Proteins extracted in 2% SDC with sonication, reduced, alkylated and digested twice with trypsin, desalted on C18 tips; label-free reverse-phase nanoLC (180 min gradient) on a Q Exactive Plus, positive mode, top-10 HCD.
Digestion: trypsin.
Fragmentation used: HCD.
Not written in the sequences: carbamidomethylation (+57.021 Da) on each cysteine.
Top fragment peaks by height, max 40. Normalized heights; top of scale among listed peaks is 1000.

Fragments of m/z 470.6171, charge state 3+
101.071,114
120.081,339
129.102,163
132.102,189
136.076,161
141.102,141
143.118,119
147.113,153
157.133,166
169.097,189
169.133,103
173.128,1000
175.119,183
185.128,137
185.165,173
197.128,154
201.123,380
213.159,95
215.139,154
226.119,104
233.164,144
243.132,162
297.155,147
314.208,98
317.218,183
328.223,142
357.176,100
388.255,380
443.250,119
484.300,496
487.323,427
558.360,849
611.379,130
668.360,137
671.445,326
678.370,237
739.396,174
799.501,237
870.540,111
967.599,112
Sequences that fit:
1. SILEPAGALAVAGLK [0.99]
Matched intensity: 73%; Bond coverage: 12 of 14; Order not shown by the fragments: S1-I2, G13-L14
Matched peaks: 147.113 = y1 +K; 317.218 = y3 +GL; 388.255 = y4 +A; 487.323 = y5 +V; 558.360 = y6 +A; 671.445 = y7 +L; 799.501 = y9 +GA; 870.540 = y10 +A; 967.599 = y11 +P; 484.300 = y11++; 201.123 = b2 +SI; 314.208 = b3 +L; 443.250 = b4 +E; 668.360 = b7 +PAG; 739.396 = b8 +A; 129.102 = y1-H2O; 173.128 = a2; 141.102 = internal PA-CO; 157.133 = internal AL-CO; 169.097 = internal PA; 185.128 = internal AL; 215.139 = internal LE-CO; 226.119 = internal PAG; 243.132 = internal LE; 297.155 = internal PAGA